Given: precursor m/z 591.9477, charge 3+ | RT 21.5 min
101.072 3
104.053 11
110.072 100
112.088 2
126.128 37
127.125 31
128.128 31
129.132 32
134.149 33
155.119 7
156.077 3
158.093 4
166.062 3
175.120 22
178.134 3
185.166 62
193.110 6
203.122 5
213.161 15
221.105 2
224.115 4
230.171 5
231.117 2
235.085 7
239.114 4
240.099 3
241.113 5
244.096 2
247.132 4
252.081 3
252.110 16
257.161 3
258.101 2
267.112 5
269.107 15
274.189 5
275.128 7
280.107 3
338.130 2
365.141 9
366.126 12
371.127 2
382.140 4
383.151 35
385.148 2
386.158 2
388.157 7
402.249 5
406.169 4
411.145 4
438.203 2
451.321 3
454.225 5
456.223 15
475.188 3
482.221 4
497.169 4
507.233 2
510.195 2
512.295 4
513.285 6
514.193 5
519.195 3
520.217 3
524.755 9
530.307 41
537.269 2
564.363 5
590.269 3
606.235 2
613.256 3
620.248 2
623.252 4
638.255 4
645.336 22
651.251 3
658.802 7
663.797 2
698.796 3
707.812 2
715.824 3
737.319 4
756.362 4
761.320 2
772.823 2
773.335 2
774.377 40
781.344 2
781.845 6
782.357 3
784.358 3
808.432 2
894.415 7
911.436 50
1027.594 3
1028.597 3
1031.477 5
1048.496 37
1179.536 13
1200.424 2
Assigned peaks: 175.120 -> y1+ +R, 274.189 -> y2+ +V, 402.249 -> y3+ +Q, 530.307 -> y4+ +Q, 645.336 -> y5+ +D, 774.377 -> y6+ +E, 911.436 -> y7+ +H, 456.223 -> y7++, 1048.496 -> y8+ +H, 524.755 -> y8++, 1179.536 -> y9+ +M, 590.269 -> y9++, 658.802 -> y10++ +H, 715.824 -> y11++ +N, 781.344 -> y12++ +M, 213.161 -> b2+ +LV, 158.093 -> y1-NH3+, 257.161 -> y2-NH3+, 512.295 -> y4-H2O+, 513.285 -> y4-NH3+, 756.362 -> y6-H2O+, 894.415 -> y7-NH3+, 1031.477 -> y8-NH3+, 772.823 -> y12-NH3++, 185.166 -> a2+, 203.122 -> VM-CO internal, 224.115 -> NH-CO internal, 231.117 -> VM internal, 239.114 -> HE-CO internal, 241.113 -> HM-CO internal, 244.096 -> DQ internal, 247.132 -> HH-CO internal, 252.110 -> NH internal, 267.112 -> HE internal, 269.107 -> HM internal, 275.128 -> HH internal, 382.140 -> HED internal, 383.151 -> MNH internal, 406.169 -> HMH internal, 482.221 -> VMNH internal, 510.195 -> HEDQ internal, 514.193 -> MNHM internal, 519.195 -> HHED internal, 101.072 -> Imm-Q, 104.053 -> Imm-M, 110.072 -> Imm-H, 112.088 -> Imm-R-NH3
First choice: LVMNHMHHEDQQVR 99%
Elemental formula: C73H116N26O22S2 | Calculated mass: 1772.8199 Da | Precursor mass error: +0.8 ppm | Share of listed intensity explained: 65% | Bonds covered: 12 of 13 | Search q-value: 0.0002 | Source protein: V-type proton ATPase subunit H (Atp6v1h, Q8BVE3) | Residues: 436-449 | Measured neutral mass: 1772.821 Da | Cleavage: one end was not made by the enzyme | Order taken from the database: L1-V2

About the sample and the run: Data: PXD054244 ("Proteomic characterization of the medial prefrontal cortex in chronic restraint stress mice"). The origin of the sample is Mus musculus. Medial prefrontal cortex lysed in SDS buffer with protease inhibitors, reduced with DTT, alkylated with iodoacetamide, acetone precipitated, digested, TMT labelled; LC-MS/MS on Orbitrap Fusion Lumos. Sample conditions: material: medial prefrontal cortex. The digestion used trypsin. Mass spectrometer used: Orbitrap Fusion Lumos.